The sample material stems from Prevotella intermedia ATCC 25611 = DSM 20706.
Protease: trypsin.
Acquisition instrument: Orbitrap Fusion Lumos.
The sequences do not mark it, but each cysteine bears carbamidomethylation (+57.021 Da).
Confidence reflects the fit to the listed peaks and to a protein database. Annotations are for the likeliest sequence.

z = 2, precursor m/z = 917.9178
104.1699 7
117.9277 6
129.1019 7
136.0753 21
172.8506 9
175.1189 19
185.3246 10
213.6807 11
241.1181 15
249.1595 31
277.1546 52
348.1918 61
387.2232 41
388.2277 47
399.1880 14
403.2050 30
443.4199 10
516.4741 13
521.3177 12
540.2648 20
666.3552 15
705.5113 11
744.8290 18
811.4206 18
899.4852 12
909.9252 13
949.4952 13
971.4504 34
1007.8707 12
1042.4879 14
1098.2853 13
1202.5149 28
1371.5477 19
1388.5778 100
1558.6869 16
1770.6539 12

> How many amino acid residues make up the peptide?
Number of residues: 17.

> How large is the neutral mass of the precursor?
Using (m/z − 1.00728) × 2, the mass is 1833.821 Da.

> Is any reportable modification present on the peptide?
None.

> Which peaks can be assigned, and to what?
| m/z | ion |
|---|---|
| 175.1189 | y1 +R |
| 403.2050 | y4 +GGN |
| 540.2648 | y5 +H |
| 811.4206 | y8 +TGL |
| 971.4504 | y9 +C |
| 1042.4879 | y10 +A |
| 1202.5149 | y11 +C |
| 1388.5778 | y13 +GE |
| 1558.6869 | y15 +AV |
| 277.1546 | b2 +LY |
| 348.1918 | b3 +A |
| 1371.5477 | y13-NH3 |
| 249.1595 | a2 |
| 136.0753 | imm(Y) |

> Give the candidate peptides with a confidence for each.
LYAVGECACTGLHGGNR, firm

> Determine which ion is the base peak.
m/z 1388.5778 corresponds to y13, i.e. the last 13 residues (GECACTGLHGGNR), charge 1+.

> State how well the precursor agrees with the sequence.
The error is -2.2 ppm, given a calculated m/z of 917.9198.